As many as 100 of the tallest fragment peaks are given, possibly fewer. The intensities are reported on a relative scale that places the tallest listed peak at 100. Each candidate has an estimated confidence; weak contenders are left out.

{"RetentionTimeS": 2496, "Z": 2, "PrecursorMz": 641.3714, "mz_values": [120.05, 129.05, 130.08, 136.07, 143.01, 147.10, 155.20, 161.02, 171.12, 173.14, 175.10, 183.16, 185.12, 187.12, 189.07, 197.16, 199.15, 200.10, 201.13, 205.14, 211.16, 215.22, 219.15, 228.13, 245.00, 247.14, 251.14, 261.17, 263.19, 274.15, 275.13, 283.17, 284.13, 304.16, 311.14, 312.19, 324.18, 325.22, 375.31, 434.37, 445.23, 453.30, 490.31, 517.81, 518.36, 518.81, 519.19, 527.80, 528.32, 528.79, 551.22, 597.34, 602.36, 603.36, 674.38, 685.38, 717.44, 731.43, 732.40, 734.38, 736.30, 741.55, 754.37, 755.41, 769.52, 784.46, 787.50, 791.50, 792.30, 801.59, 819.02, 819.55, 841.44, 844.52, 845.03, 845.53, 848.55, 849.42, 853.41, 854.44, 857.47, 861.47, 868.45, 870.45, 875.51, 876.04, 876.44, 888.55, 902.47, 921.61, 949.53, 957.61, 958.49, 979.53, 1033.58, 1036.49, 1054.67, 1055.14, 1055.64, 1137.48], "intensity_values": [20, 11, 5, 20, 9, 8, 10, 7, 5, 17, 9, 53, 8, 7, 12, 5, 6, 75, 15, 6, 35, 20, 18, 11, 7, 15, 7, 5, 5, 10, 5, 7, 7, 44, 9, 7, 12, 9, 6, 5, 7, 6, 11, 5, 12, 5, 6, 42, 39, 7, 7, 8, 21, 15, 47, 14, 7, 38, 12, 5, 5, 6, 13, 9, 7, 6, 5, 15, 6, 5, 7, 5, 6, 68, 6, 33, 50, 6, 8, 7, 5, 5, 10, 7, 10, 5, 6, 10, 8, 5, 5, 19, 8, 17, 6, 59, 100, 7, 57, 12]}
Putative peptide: NIPIIEWQIR
Reliability: confident
Modifications: none; Precursor mass error: +3.2 ppm; Explained intensity: 33%; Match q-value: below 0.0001; Source protein: Nucleotidyl transferase (Nmar_0843, A9A5M8); Location: 30-39; Neutral mass: 1280.728 Da; Stretches of unproven order: N1-I2, W7-I9
Assignments: {"y1": 175.10, "a2": 200.10, "b2-17": 211.16, "b2": 228.13, "b3": 325.22, "y8(2+)": 527.80, "y4": 602.36, "y5": 731.43, "y5 M+1": 732.40, "y6": 844.52, "b7-18": 848.55, "y7": 957.61, "y7 M+1": 958.49, "y8": 1054.67}

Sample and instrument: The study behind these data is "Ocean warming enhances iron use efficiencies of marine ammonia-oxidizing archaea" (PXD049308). The sample is from Nitrosopumilus maritimus SCM1. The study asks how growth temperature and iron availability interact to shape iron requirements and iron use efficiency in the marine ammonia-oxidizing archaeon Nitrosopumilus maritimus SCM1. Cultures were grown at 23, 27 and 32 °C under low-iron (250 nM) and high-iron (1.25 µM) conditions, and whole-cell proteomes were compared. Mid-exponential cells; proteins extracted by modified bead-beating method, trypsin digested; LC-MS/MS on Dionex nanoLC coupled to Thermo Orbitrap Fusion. Experimental condition: strain: SCM1; material: whole cells; medium: trace metal clean medium with 1 mM ammonia. The protease used was trypsin. Spectra from Orbitrap Fusion. Fragments were measured at unit resolution, so match them within 0.5 m/z.